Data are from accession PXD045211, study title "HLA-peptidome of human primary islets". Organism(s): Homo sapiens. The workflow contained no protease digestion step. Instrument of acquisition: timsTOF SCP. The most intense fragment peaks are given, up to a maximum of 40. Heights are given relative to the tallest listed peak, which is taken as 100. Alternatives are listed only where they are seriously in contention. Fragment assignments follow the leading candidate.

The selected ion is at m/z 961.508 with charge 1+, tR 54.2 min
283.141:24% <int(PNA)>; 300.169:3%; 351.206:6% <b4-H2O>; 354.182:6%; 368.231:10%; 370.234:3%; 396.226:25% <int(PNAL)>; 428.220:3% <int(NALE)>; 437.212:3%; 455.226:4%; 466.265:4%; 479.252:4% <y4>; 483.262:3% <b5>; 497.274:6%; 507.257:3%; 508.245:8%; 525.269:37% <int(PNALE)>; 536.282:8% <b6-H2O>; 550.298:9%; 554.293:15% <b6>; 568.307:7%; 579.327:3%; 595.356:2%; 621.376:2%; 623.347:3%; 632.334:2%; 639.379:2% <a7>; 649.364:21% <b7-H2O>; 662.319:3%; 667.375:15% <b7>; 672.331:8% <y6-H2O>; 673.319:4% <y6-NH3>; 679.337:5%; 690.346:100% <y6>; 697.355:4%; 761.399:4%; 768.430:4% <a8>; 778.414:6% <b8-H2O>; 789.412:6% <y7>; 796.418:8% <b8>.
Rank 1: ATVPNALEF - 0.99
Modified residues: none; Calculated mass: 960.4916 Da; Intensity explained: 76%; Protein's organism: Homo sapiens; Neutral mass: 960.501 Da; Residues whose order the peaks leave open: A1-T2, P4-N5